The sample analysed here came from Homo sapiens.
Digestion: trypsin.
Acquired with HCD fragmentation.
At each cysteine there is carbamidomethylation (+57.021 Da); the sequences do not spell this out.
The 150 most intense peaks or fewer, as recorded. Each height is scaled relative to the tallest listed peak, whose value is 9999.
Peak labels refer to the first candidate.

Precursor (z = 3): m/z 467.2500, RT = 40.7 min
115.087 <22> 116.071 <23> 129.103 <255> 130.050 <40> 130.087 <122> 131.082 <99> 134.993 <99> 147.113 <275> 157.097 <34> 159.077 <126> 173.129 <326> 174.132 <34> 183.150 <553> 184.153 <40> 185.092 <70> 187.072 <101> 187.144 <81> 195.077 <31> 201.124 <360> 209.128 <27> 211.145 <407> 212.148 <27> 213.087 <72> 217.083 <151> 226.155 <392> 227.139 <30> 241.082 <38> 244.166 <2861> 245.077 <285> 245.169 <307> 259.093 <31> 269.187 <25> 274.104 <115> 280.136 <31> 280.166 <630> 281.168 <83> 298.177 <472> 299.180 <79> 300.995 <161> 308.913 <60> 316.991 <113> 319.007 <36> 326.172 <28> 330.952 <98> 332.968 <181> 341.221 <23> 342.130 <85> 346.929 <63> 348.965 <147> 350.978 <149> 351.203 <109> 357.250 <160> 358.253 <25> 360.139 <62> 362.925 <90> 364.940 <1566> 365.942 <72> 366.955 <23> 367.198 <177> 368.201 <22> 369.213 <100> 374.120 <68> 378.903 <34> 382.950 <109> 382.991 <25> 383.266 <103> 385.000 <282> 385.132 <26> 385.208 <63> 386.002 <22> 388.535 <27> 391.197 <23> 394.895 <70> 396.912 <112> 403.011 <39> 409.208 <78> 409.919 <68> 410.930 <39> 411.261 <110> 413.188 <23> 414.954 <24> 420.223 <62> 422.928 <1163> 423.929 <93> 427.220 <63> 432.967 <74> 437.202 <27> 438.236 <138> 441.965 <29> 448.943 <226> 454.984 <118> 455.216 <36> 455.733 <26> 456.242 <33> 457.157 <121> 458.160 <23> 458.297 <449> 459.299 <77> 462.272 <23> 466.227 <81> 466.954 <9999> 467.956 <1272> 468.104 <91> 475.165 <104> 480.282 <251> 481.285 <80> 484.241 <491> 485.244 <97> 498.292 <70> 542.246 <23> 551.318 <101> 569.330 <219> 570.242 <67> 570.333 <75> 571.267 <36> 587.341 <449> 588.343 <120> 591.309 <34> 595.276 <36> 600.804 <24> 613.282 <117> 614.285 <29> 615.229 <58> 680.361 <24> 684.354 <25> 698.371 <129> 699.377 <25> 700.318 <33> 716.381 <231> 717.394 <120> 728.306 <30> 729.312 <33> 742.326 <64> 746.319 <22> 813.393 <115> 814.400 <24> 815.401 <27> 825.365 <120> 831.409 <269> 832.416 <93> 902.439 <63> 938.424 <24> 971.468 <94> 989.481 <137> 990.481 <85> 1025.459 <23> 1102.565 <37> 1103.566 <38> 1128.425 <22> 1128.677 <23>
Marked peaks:
y1 147.113
y2 244.166
y3 357.250
y4 458.297
y5 587.341
y6 716.381
y7 831.409
y8 902.439
y9 989.481
y10 1102.565
b2 201.124
b3 298.177
b4 411.261
b5 498.292
b6 569.330
b7 684.354
b8 813.393
y1-H2O 129.103
y1-NH3 130.087
y2-H2O 226.155
y2-NH3 227.139
y6-H2O 698.371
y9-H2O 971.468
y11-H2O^2 591.309
b3-H2O 280.166
b5-H2O 480.282
b6-H2O 551.318
a2 173.129
a4 383.266
int. SA-CO 131.082
int. SP-CO 157.097
int. SA 159.077
int. PL-CO 183.150
int. SP 185.092
int. AD 187.072
int. PL 211.145
int. DE-CO 217.083
int. EE-H2O 241.082
int. DE 245.077
int. EE 259.093
int. SAD 274.104
int. EET-H2O 342.130
int. EET 360.139
int. PLSA 369.213
int. DEE 374.120
int. SPLS 385.208
int. DEET 475.165
int. PLSAD 484.241
int. PLSADE 613.282
a2+i 174.132
int. PL-CO+i 184.153
int. PL+i 212.148
y2+i 245.169
b3-H2O+i 281.168
b3+i 299.180
y3+i 358.253
y4+i 459.299
b5-H2O+i 481.285
int. PLSAD+i 485.244
b6+i 570.333
y5+i 588.343
int. PLSADE+i 614.285
y6-H2O+i 699.377
b8+i 814.400
y7+i 832.416
y9+i 990.481
y10+i 1103.566
Proposed peptide: ISPLSADEETIPK (confident, 99%)
Molecular formula: C61H102N14O23
Theoretical neutral mass: 1398.7242 Da
Bonds covered: 11 of 12
Source protein: T-complex protein 10A homolog 1 (TCP10L, Q8TDR4)
Position in protein: 129-141
Organism: Homo sapiens
Neutral mass: 1398.728 Da
Order taken from the database: I1-S2